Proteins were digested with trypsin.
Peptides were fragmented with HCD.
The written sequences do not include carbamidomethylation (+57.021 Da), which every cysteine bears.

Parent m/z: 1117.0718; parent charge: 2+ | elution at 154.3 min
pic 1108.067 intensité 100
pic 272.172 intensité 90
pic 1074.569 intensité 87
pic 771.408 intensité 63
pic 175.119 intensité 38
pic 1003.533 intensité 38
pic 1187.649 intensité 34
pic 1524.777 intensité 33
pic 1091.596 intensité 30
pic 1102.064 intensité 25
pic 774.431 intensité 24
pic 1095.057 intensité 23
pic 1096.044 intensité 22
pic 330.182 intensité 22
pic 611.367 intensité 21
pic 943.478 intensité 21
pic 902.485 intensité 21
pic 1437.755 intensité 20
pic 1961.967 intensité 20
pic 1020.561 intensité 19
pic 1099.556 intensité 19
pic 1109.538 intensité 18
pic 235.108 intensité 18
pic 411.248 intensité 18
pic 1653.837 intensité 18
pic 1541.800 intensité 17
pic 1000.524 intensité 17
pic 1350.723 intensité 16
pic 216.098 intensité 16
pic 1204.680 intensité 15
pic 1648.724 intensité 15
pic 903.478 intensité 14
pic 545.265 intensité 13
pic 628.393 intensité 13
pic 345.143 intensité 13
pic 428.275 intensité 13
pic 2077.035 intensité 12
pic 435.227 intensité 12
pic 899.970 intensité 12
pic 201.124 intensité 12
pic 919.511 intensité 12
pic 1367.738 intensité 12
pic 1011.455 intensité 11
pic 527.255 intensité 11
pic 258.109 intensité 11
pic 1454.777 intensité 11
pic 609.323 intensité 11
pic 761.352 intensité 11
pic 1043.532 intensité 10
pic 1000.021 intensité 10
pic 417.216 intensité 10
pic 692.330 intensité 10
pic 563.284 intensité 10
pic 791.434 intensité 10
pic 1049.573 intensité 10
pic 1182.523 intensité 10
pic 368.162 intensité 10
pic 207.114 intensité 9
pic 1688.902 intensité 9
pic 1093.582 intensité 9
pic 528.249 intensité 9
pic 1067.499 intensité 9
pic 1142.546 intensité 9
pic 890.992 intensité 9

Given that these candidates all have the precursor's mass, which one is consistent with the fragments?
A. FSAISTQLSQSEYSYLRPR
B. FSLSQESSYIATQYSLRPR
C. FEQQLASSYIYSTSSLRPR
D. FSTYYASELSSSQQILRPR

Option B. Matched b and y ions: 7 for A, 22 for B, 6 for C and 7 for D.

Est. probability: 0.99
Peaks accounted for:
* 175.119 = y1
* 201.124 = SL internal
* 207.114 = a2
* 216.098 = SQ internal
* 235.108 = b2
* 258.109 = QE internal
* 272.172 = y2
* 330.182 = b3-H2O
* 345.143 = SQE internal
* 411.248 = y3-NH3
* 417.216 = b4-H2O
* 428.275 = y3
* 435.227 = b4
* 545.265 = b5-H2O
* 563.284 = b5
* 611.367 = y5-NH3
* 628.393 = y5
* 692.330 = b6
* 761.352 = b7-H2O
* 771.408 = y13++
* 774.431 = y6-NH3
* 899.970 = y15++
* 902.485 = y7-NH3
* 919.511 = y7
* 943.478 = y16++
* 1000.021 = y17++
* 1000.524 = y17++ M+1
* 1003.533 = y8-NH3
* 1011.455 = b9-H2O
* 1020.561 = y8
* 1043.532 = y18++
* 1074.569 = y9-NH3
* 1091.596 = y9
* 1108.067 = precursor-H2O++
* 1142.546 = b10
* 1187.649 = y10-NH3
* 1204.680 = y10
* 1350.723 = y11-NH3
* 1367.738 = y11
* 1437.755 = y12-NH3
* 1454.777 = y12
* 1524.777 = y13-NH3
* 1541.800 = y13
* 1653.837 = y14-NH3
* 1961.967 = b17